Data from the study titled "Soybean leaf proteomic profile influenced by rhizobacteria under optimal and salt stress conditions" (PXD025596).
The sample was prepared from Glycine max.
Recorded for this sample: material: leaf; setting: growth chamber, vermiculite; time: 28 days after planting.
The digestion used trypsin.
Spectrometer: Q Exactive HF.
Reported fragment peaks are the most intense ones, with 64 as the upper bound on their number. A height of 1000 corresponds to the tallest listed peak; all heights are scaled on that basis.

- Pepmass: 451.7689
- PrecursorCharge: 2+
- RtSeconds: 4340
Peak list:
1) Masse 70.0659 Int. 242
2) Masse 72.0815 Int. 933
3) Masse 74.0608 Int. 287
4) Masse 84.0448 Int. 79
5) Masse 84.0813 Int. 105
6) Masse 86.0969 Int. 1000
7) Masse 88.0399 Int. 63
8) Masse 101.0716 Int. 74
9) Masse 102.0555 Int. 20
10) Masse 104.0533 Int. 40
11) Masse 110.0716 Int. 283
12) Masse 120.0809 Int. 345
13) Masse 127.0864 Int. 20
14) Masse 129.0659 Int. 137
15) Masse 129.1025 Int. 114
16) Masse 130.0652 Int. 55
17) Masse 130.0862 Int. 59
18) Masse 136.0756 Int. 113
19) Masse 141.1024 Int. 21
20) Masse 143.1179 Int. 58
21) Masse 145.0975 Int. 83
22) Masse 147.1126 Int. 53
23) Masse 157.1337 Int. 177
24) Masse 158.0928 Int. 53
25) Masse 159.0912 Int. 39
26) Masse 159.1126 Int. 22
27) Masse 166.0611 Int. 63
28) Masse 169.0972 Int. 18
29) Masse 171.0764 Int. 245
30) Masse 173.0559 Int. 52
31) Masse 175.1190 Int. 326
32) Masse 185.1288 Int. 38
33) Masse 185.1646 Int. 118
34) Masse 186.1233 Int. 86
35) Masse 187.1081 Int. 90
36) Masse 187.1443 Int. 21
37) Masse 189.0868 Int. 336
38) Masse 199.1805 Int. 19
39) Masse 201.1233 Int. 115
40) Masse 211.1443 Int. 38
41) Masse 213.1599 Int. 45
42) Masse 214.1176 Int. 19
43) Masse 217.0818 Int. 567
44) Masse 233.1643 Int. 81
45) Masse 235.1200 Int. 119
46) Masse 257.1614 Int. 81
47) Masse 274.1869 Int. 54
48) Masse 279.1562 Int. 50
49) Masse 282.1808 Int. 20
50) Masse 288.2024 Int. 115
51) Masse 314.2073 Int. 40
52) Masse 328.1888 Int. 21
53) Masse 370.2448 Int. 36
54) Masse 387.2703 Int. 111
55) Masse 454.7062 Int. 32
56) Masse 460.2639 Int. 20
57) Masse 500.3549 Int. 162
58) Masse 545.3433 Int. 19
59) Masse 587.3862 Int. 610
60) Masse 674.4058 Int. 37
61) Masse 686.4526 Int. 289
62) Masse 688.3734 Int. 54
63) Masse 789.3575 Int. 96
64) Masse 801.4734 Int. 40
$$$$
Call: TDVSLIVR
Conf.: confident, 99%
Modifications: none | Precursor error: -0.0 ppm | Explained intensity: 62% | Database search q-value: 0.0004 | Species: Glycine max | Measured neutral mass: 901.523 Da | Order taken from the database: none
Identified fragments:
- imm(V), 72.0815
- a1, 74.0608
- imm(L/I), 86.0969
- imm(D), 88.0399
- y1-NH3, 158.0928
- VS-CO internal, 159.1126
- VS-H2O internal, 169.0972
- y1, 175.1190
- IV-CO internal, 185.1646
- VS internal, 187.1081
- a2, 189.0868
- SL internal, 201.1233
- IV internal, 213.1599
- b2, 217.0818
- y2-NH3, 257.1614
- y2, 274.1869
- SLI internal, 314.2073
- y3-NH3, 370.2448
- y3, 387.2703
- y4, 500.3549
- y5, 587.3862
- y6, 686.4526
- y7, 801.4734